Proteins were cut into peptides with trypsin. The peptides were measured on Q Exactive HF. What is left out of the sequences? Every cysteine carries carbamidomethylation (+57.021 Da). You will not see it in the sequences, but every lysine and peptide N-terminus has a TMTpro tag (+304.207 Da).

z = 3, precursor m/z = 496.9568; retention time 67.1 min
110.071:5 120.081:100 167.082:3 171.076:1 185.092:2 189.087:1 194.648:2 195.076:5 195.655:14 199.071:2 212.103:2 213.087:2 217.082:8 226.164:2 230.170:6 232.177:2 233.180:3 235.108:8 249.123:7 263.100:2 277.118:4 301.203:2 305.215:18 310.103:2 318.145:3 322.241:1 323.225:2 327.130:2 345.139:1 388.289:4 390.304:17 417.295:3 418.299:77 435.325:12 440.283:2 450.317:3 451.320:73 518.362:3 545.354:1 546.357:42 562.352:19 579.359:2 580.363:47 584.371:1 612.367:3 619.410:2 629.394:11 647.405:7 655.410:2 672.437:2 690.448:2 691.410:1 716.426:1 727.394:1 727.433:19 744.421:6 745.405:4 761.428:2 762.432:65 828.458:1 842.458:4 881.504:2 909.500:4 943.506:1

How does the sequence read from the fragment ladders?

The neutral mass is 1487.849 Da for the 3+ precursor at m/z 496.9568.

y ladder (C-terminus first), start = water + proton (19.018):
y1 451.320: +432.302 = K(+304.21)
y2 580.363: +129.043 = E
y3 727.433: +147.070 = F
y4 842.458: +115.025 = D
y5 943.506: +101.048 = T
Final y -> MH+: 545.35 = perhaps L/I + Q, after taking off the terminal +304.21 (order unknown)

The b ladder begins at 1.007 (a proton) and is read from the N-terminus:
b1 418.299: +417.292 = L/I with the terminal +304.21
b2 546.357: +128.058 = Q
b3 647.405: +101.048 = T
b4 762.432: +115.027 = D
b5 909.500: +147.068 = F
Gap between the last b ion and the whole peptide (MH+, less water): 561.35 = perhaps E + K(+304.21) (order unknown)

The matching sequence is IQTDFEK, which has a calculated mass of 1487.848 Da. Note that the steps do not separate L from I.

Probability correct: 99%
Identified fragments: 120.081 imm. F, 189.087 int. TD-CO, 199.071 int. TD-H2O, 217.082 int. TD, 226.164 y1++, 235.108 int. DF-CO, 249.123 int. FE-CO, 263.100 int. DF, 277.118 int. FE, 305.215 intact tag, 327.130 int. QTD-H2O, 345.139 int. QTD, 390.304 a1+, 418.299 b1+, 451.320 y1+, 518.362 a2+, 546.357 b2+, 562.352 y2-H2O+, 580.363 y2+, 619.410 a3+, 629.394 b3-H2O+, 647.405 b3+, 727.433 y3+, 744.421 b4-H2O+, 745.405 b4-NH3+, 762.432 b4+, 842.458 y4+, 881.504 a5+, 909.500 b5+, 943.506 y5+